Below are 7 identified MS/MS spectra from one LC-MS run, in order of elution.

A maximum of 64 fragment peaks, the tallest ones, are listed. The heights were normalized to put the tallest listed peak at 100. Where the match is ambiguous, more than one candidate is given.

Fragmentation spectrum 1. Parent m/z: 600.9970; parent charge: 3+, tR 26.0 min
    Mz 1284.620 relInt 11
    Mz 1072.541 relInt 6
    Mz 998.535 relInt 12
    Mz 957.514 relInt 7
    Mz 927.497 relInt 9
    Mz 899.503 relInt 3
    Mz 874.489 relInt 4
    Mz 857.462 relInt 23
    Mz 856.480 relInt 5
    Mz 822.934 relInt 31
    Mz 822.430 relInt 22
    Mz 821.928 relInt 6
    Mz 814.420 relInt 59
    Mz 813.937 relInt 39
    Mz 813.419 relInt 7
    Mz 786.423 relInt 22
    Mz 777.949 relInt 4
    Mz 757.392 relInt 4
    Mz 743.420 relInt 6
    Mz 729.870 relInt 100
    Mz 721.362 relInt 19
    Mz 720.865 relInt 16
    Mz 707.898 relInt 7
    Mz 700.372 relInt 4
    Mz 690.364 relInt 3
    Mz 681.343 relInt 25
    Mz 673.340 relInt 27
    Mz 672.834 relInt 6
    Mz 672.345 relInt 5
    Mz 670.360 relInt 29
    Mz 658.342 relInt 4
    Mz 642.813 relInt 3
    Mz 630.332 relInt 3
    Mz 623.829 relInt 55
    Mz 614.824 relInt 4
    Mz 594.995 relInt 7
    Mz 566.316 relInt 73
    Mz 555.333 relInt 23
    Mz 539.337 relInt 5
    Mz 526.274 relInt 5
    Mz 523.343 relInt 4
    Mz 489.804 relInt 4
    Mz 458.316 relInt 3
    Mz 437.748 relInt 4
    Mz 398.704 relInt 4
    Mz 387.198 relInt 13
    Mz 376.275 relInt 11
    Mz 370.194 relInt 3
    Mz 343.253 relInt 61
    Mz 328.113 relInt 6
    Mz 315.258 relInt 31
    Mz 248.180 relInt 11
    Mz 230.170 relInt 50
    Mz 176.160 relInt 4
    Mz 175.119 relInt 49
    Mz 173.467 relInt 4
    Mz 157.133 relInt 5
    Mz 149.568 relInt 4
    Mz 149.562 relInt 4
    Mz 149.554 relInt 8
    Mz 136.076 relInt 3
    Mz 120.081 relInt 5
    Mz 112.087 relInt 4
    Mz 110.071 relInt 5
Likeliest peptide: (tmt)-LPN(deam)DSGIAIFRPDR, probability 99%
Share of listed intensity explained: 80%
Organism: Chaetomium thermophilum
Annotation: 175.119 [y1] | 387.198 [y3] | 690.364 [y5] | 874.489 [y7] | 437.748 [y7(2+)] | 566.316 [y10(2+)] | 623.829 [y11(2+)] | 681.343 [y12(2+)] | 729.870 [y13(2+)] | 343.253 [b1] | 555.333 [b3] | 670.360 [b4] | 757.392 [b5] | 814.420 [b6] | 927.497 [b7] | 998.535 [b8] | 707.898 [b11(2+)] | 813.937 [b13(2+)] | 526.274 [y4-NH3] | 673.340 [y5-NH3] | 786.423 [y6-NH3] | 856.480 [y7-H2O] | 857.462 [y7-NH3] | 614.824 [y11-H2O(2+)] | 672.834 [y12-NH3(2+)] | 720.865 [y13-H2O(2+)] | 721.362 [y13-NH3(2+)] | 315.258 [a1] | 899.503 [a7] | 594.995 [prec-H2O(3+)] | 328.113 [int PN(deam)D] | 112.087 [immonium R-NH3] | 120.081 [immonium F] | 230.170 [cleaved tag]

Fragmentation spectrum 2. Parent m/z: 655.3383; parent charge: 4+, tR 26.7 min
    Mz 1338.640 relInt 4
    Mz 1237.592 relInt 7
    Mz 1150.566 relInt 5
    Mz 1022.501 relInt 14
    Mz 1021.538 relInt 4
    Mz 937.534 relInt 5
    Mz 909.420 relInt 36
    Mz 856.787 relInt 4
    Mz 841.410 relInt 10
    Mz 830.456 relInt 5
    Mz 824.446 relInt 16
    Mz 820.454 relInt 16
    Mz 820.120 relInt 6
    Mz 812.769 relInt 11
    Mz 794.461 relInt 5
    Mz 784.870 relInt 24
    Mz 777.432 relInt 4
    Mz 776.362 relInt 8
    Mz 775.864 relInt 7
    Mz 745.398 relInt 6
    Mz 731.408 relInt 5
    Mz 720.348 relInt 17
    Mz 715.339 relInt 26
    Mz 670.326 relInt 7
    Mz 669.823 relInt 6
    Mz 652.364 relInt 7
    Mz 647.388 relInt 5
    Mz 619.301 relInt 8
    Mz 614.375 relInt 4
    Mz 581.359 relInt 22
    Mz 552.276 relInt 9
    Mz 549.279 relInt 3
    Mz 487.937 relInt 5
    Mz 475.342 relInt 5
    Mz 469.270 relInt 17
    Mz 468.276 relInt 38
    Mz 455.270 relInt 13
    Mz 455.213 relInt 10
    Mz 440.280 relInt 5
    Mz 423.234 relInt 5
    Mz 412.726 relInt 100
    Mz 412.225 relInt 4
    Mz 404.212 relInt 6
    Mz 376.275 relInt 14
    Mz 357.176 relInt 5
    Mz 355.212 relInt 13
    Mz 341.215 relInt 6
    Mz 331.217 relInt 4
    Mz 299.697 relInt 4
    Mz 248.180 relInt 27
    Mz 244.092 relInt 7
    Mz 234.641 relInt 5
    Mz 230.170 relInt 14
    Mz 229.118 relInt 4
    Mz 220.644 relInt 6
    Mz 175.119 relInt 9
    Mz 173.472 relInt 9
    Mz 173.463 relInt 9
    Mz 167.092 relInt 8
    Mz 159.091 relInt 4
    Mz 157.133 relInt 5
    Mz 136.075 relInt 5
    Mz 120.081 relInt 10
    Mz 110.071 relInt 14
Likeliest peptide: (tmt)-THLQDLIETTSQIH(cam)YETFR, probability 90%
Share of listed intensity explained: 71%
Organism: Chaetomium thermophilum
Annotation: 175.119 [y1] | 423.234 [y3] | 552.276 [y4] | 715.339 [y5] | 909.420 [y6] | 455.213 [y6(2+)] | 1022.501 [y7] | 1150.566 [y8] | 1237.592 [y9] | 619.301 [y9(2+)] | 1338.640 [y10] | 669.823 [y10(2+)] | 720.348 [y11(2+)] | 784.870 [y12(2+)] | 841.410 [y13(2+)] | 331.217 [b1] | 468.276 [b2] | 234.641 [b2(2+)] | 581.359 [b3] | 355.212 [b4(2+)] | 824.446 [b5] | 412.726 [b5(2+)] | 937.534 [b6] | 469.270 [b6(2+)] | 775.864 [y12-H2O(2+)] | 776.362 [y12-NH3(2+)] | 404.212 [b5-NH3(2+)] | 440.280 [a2] | 229.118 [int DL] | 244.092 [int QD] | 357.176 [int LQD] | 110.071 [immonium H] | 120.081 [immonium F] | 136.075 [immonium Y] | 230.170 [cleaved tag] | 670.326 [y10(2+) M+1]

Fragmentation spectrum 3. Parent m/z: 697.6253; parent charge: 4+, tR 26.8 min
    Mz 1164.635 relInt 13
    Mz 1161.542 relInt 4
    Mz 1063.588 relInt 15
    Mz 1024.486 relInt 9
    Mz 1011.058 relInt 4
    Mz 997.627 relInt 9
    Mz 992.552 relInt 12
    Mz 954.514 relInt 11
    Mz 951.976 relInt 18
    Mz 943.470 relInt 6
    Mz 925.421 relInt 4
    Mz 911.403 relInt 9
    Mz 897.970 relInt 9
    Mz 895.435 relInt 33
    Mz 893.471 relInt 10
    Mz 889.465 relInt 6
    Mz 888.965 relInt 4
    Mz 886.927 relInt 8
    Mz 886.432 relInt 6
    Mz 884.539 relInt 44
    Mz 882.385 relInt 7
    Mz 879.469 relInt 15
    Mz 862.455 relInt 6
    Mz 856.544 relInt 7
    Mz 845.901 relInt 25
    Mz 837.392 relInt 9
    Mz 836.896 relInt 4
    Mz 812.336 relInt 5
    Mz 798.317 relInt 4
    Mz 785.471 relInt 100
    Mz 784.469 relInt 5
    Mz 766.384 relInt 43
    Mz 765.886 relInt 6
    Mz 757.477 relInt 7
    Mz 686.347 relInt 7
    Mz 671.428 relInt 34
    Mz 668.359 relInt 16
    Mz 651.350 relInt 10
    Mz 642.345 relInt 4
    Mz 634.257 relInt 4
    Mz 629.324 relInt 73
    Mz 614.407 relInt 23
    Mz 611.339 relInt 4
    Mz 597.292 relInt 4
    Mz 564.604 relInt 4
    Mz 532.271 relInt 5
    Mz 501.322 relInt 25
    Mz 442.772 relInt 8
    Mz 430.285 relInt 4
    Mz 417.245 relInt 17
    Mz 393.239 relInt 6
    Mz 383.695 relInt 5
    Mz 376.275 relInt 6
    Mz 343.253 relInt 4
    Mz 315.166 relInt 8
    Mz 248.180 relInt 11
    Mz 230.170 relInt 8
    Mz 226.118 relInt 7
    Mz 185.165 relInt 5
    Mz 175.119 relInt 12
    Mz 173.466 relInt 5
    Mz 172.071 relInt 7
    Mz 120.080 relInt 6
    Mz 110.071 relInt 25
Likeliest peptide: (tmt)-LSALGNVIVC(cam)NDHTALIHPDLER as its M+1 isotope, probability 99%
Share of listed intensity explained: 83%
Organism: Chaetomium thermophilum
Annotation: 175.119 [y1] | 417.245 [y3] | 532.271 [y4] | 629.324 [y5] | 315.166 [y5(2+)] | 766.384 [y6] | 383.695 [y6(2+)] | 879.469 [y7] | 992.552 [y8] | 1063.588 [y9] | 1164.635 [y10] | 651.350 [y11(2+)] | 765.886 [y13(2+)] | 845.901 [y14(2+)] | 895.435 [y15(2+)] | 597.292 [y15(3+)] | 951.976 [y16(2+)] | 343.253 [b1] | 430.285 [b2] | 501.322 [b3] | 614.407 [b4] | 671.428 [b5] | 785.471 [b6] | 884.539 [b7] | 997.627 [b8] | 862.455 [b14(2+)] | 897.970 [b15(2+)] | 954.514 [b16(2+)] | 1011.058 [b17(2+)] | 642.345 [y11-H2O(2+)] | 836.896 [y14-H2O(2+)] | 837.392 [y14-NH3(2+)] | 886.432 [y15-H2O(2+)] | 886.927 [y15-NH3(2+)] | 943.470 [y16-NH3(2+)] | 888.965 [b15-H2O(2+)] | 889.465 [b15-NH3(2+)] | 757.477 [a6] | 856.544 [a7] | 172.071 [int GN] | 110.071 [immonium H] | 230.170 [cleaved tag]

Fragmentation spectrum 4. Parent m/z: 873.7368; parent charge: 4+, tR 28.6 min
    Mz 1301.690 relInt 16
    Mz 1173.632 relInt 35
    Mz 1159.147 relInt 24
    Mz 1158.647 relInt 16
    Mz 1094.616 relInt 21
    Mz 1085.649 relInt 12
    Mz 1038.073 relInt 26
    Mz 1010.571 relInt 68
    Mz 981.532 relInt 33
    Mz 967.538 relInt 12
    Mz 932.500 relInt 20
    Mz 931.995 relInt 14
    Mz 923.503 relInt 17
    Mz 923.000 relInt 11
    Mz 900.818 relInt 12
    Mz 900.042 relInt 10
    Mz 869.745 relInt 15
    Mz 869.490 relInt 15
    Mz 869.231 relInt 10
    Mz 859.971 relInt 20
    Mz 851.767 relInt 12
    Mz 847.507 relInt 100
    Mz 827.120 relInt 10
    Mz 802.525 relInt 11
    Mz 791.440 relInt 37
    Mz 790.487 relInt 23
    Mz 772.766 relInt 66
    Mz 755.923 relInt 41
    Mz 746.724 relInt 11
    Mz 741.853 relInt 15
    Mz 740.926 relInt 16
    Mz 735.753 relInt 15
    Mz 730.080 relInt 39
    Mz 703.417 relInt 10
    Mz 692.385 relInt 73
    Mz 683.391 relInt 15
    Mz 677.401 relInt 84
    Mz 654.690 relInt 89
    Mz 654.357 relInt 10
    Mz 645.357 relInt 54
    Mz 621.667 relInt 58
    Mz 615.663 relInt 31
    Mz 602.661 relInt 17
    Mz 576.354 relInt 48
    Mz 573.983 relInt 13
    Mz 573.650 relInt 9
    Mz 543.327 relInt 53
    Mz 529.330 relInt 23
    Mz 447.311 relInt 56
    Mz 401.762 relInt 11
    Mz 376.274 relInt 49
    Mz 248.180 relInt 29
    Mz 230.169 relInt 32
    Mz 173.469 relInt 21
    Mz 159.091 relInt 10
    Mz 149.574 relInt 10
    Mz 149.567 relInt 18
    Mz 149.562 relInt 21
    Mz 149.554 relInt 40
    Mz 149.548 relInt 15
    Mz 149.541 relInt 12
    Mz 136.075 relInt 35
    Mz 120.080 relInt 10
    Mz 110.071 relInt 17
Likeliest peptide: (tmt)-TK(tmt)NPWPNVDAHSGVLLQYYGLTEAK(tmt) as its M+3 isotope, probability 99%
Share of listed intensity explained: 74%
Organism: Chaetomium thermophilum
Annotation: 376.274 [y1] | 447.311 [y2] | 576.354 [y3] | 677.401 [y4] | 790.487 [y5] | 847.507 [y6] | 1010.571 [y7] | 1173.632 [y8] | 1301.690 [y9] | 802.525 [b3] | 401.762 [b3(2+)] | 1085.649 [b5] | 543.327 [b5(2+)] | 755.923 [b9(2+)] | 791.440 [b10(2+)] | 859.971 [b11(2+)] | 573.650 [b11(3+)] | 602.661 [b12(3+)] | 931.995 [b13(2+)] | 621.667 [b13(3+)] | 981.532 [b14(2+)] | 654.690 [b14(3+)] | 1038.073 [b15(2+)] | 692.385 [b15(3+)] | 1094.616 [b16(2+)] | 730.080 [b16(3+)] | 1158.647 [b17(2+)] | 772.766 [b17(3+)] | 827.120 [b18(3+)] | 923.000 [b13-H2O(2+)] | 110.071 [immonium H] | 136.075 [immonium Y] | 159.091 [immonium W] | 230.169 [cleaved tag] | 573.983 [b11(3+) M+1] | 923.503 [b13-H2O(2+) M+1] | 932.500 [b13(2+) M+1] | 1159.147 [b17(2+) M+1]

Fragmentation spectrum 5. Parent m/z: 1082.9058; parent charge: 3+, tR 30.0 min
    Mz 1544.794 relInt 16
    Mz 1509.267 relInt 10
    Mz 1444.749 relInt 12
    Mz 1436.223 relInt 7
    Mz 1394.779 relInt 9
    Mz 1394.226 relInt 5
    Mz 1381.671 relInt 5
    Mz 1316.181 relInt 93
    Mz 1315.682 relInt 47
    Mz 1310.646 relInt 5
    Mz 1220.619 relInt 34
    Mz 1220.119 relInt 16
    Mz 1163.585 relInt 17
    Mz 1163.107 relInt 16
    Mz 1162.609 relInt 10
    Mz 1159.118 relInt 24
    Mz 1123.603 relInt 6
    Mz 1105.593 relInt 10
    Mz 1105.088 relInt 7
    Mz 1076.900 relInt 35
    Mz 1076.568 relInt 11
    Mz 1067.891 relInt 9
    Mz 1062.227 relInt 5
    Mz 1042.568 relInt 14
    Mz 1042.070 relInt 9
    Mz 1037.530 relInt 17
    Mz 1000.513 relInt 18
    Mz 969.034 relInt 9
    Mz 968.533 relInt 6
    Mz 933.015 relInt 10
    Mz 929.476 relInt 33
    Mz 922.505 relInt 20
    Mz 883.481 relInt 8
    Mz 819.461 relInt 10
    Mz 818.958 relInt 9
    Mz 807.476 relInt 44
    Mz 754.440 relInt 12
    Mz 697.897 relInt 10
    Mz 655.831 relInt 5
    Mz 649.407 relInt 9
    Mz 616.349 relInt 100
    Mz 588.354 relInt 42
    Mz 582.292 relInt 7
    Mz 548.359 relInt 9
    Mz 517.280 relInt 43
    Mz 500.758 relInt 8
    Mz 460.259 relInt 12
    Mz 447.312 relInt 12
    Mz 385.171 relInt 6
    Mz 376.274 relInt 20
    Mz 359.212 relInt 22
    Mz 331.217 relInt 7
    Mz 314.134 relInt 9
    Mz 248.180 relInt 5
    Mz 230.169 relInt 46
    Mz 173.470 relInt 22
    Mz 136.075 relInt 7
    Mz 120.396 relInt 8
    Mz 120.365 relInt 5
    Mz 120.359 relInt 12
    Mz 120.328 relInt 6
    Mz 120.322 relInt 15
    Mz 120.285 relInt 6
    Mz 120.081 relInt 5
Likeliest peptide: (tmt)-ETGVPTDAYFAVEEIK(tmt)DDGTTTAK(tmt) as its M+1 isotope, probability 99%
Share of listed intensity explained: 85%
Organism: Chaetomium thermophilum
Annotation: 376.274 [y1] | 447.312 [y2] | 548.359 [y3] | 649.407 [y4] | 807.476 [y6] | 922.505 [y7] | 1037.530 [y8] | 1394.779 [y9] | 697.897 [y9(2+)] | 754.440 [y10(2+)] | 818.958 [y11(2+)] | 883.481 [y12(2+)] | 933.015 [y13(2+)] | 968.533 [y14(2+)] | 1042.070 [y15(2+)] | 1123.603 [y16(2+)] | 1159.118 [y17(2+)] | 1315.682 [y20(2+)] | 359.212 [b1] | 460.259 [b2] | 517.280 [b3] | 616.349 [b4] | 929.476 [b7] | 1000.513 [b8] | 1163.585 [b9] | 1310.646 [b10] | 1381.671 [b11] | 1105.088 [b16(2+)] | 1162.609 [b17(2+)] | 1220.119 [b18(2+)] | 331.217 [a1] | 588.354 [a4] | 1076.568 [prec-H2O(3+)] | 1076.900 [prec-NH3(3+)] | 314.134 [int PTD] | 385.171 [int PTDA] | 120.081 [immonium F] | 136.075 [immonium Y] | 230.169 [cleaved tag] | 819.461 [y11(2+) M+1] | 969.034 [y14(2+) M+1] | 1042.568 [y15(2+) M+1] | 1105.593 [b16(2+) M+1] | 1163.107 [b17(2+) M+1] | 1220.619 [b18(2+) M+1] | 1316.181 [y20(2+) M+1]

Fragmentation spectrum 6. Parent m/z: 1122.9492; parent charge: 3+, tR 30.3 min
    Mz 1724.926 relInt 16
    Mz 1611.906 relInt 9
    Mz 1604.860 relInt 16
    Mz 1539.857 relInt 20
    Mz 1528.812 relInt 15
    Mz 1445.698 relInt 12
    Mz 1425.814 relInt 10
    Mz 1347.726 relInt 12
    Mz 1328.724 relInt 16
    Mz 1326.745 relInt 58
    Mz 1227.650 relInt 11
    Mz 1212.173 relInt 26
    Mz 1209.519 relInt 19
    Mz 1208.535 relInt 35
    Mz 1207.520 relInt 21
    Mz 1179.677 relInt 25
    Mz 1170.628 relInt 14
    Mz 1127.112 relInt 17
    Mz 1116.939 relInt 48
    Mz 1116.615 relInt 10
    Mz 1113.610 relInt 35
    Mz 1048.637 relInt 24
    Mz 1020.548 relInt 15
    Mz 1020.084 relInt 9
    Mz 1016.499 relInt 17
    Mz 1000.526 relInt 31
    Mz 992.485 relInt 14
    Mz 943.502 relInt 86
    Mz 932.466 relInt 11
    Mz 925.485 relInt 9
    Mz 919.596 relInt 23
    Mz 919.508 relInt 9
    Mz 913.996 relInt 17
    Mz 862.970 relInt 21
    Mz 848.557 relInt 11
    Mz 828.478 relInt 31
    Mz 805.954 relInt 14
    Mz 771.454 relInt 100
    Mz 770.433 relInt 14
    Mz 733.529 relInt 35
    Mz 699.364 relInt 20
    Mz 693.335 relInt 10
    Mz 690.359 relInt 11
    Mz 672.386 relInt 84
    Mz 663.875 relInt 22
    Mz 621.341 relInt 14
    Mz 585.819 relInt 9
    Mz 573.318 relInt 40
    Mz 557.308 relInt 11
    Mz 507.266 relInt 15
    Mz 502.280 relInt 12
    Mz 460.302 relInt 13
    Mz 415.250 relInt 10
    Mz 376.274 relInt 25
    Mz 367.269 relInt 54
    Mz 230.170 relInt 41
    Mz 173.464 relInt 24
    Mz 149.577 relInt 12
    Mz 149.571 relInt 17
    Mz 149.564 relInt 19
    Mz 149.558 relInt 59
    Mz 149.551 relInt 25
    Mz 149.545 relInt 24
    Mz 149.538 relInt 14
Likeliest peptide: (tmt)-GQSAVVGN(deam)GLGGTSLINANVFMEADK(tmt)K(tmt) as its M+1 isotope, probability 90%
Share of listed intensity explained: 68%
Organism: Chaetomium thermophilum
Annotation: 376.274 [y1] | 733.529 [y2] | 367.269 [y2(2+)] | 848.557 [y3] | 919.596 [y4] | 460.302 [y4(2+)] | 1048.637 [y5] | 1179.677 [y6] | 1326.745 [y7] | 663.875 [y7(2+)] | 1425.814 [y8] | 1539.857 [y9] | 770.433 [y9(2+)] | 805.954 [y10(2+)] | 1724.926 [y11] | 862.970 [y11(2+)] | 919.508 [y12(2+)] | 1127.112 [y17(2+)] | 1212.173 [y19(2+)] | 1347.726 [y22(2+)] | 415.250 [b2] | 502.280 [b3] | 573.318 [b4] | 672.386 [b5] | 771.454 [b6] | 828.478 [b7] | 943.502 [b8] | 1000.526 [b9] | 1113.610 [b10] | 1170.628 [b11] | 1227.650 [b12] | 1528.812 [b15] | 925.485 [b8-H2O] | 1116.615 [prec-H2O(3+)] | 1116.939 [prec-NH3(3+)] | 230.170 [cleaved tag]

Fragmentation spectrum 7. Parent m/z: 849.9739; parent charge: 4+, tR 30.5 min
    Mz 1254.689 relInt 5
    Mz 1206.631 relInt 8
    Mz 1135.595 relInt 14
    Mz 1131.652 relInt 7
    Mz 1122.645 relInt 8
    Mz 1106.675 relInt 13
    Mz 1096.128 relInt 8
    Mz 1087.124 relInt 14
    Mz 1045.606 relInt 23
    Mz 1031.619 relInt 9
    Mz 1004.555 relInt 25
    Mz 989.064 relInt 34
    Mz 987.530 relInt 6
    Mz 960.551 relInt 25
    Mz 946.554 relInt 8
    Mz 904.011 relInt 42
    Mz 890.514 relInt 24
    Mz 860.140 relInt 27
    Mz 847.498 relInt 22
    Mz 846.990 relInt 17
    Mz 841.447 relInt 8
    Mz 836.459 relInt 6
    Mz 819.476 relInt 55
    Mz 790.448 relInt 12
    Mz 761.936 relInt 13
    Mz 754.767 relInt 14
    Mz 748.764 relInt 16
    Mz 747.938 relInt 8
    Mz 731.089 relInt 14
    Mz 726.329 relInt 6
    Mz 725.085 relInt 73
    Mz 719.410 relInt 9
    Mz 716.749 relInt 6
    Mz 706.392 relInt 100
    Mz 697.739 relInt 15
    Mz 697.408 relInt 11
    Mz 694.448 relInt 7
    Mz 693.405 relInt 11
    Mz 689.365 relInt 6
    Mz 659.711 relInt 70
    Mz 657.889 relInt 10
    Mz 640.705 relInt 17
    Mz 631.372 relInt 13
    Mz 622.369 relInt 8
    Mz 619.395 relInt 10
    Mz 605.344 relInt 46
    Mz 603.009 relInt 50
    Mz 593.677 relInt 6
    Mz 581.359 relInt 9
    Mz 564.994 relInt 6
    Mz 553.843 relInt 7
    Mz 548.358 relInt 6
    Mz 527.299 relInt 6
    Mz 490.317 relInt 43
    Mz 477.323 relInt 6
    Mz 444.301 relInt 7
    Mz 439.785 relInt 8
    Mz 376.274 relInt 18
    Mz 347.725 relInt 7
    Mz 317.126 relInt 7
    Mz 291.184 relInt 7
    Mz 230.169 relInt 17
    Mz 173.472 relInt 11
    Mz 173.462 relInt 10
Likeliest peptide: (tmt)-TIHILAIDHAAHGLNIGLTAMNALTN(deam)NK(tmt), probability 95%
Share of listed intensity explained: 81%
Organism: Chaetomium thermophilum
Annotation: 376.274 [y1] | 490.317 [y2] | 605.344 [y3] | 706.392 [y4] | 819.476 [y5] | 890.514 [y6] | 1004.555 [y7] | 1135.595 [y8] | 1206.631 [y9] | 444.301 [b2] | 581.359 [b3] | 291.184 [b3(2+)] | 694.448 [b4] | 347.725 [b4(2+)] | 439.785 [b6(2+)] | 1106.675 [b8] | 553.843 [b8(2+)] | 622.369 [b9(2+)] | 657.889 [b10(2+)] | 693.405 [b11(2+)] | 761.936 [b12(2+)] | 790.448 [b13(2+)] | 527.299 [b13(3+)] | 846.990 [b14(2+)] | 564.994 [b14(3+)] | 904.011 [b15(2+)] | 603.009 [b15(3+)] | 960.551 [b16(2+)] | 640.705 [b16(3+)] | 989.064 [b17(2+)] | 659.711 [b17(3+)] | 1045.606 [b18(2+)] | 697.408 [b18(3+)] | 1096.128 [b19(2+)] | 731.089 [b19(3+)] | 1131.652 [b20(2+)] | 754.767 [b20(3+)] | 836.459 [b22(3+)] | 860.140 [b23(3+)] | 689.365 [y4-NH3] | 987.530 [y7-NH3] | 1087.124 [b19-H2O(2+)] | 1122.645 [b20-H2O(2+)] | 317.126 [int AMN] | 230.169 [cleaved tag] | 697.739 [b18(3+) M+1] | 847.498 [b14(2+) M+1]

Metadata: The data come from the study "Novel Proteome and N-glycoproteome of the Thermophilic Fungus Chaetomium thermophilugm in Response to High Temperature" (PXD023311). The biological source of the sample is Thermochaetoides thermophila. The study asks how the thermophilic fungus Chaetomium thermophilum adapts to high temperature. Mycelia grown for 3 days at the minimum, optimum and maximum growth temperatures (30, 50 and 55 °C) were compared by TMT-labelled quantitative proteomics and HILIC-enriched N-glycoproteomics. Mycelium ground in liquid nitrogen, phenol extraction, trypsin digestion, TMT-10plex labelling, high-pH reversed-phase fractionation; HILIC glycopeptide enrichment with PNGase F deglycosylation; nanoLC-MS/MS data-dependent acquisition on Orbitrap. The sample: strain: CGMCC 3.17990; material: mycelium; medium: CCM medium; time: 3 days growth; temperature: 30, 50 and 55 °C mixed in one TMT set; fraction: 8. Proteolysis: trypsin. Instrument used: Q Exactive Plus. Fragmentation used: HCD.